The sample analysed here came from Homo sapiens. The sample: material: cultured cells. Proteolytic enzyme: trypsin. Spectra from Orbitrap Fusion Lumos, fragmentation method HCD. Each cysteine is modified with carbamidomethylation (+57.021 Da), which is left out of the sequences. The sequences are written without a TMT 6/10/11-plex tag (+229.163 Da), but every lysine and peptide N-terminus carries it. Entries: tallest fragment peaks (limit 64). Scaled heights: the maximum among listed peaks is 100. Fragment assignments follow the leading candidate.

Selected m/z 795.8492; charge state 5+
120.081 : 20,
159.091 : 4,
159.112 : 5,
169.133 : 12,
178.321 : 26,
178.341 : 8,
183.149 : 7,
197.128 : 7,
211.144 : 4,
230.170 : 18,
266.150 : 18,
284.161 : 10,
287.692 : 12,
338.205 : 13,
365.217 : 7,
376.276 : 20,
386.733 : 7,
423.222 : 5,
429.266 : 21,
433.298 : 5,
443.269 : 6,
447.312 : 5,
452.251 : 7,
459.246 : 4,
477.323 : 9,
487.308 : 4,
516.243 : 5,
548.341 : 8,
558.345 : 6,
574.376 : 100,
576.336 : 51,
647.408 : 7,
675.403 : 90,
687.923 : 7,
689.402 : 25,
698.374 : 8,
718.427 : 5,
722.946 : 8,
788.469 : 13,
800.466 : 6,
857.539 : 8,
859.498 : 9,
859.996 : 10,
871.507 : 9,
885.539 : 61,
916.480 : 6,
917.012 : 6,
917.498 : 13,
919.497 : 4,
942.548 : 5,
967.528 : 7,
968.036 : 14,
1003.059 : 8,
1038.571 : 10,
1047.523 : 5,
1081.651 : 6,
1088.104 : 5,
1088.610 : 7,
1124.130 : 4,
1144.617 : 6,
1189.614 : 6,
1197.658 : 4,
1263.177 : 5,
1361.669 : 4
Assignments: 120.081 immonium F, 169.133 int(VP-CO), 183.149 int(PL-CO), 197.128 int(VP), 211.144 int(PL), 230.170 intact tag, 266.150 int(PVS-H2O), 284.161 int(PVS), 287.692 y3^2, 376.276 y1, 429.266 b2, 477.323 y2, 487.308 int(KE), 548.341 a3, 558.345 int(AKE), 574.376 y3, 576.336 b3, 647.408 a4, 675.403 b4, 689.402 y4, 722.946 y9^2, 788.469 y5, 857.539 a6, 859.498 y11^2, 859.996 y11^2 isotope, 885.539 b6, 917.012 y12^2, 967.528 y13^2, 968.036 y13^2 isotope, 1003.059 y14^2, 1038.571 y15^2, 1081.651 b8, 1088.104 y16^2, 1088.610 y16^2 isotope
Proposed peptide: AQFVPLPVSVSVEFAVAATDCIAKEVVDPTK [99%]
Modifications: only the fixed ones
Calculated monoisotopic mass: 3974.2047 Da
Share of listed intensity explained: 75%
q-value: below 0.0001
Precursor neutral mass: 3974.210 Da
Residues the ladder does not order: A1-Q2, P5-L6, P7-V8, S9-A15, C21-I22, A23-V26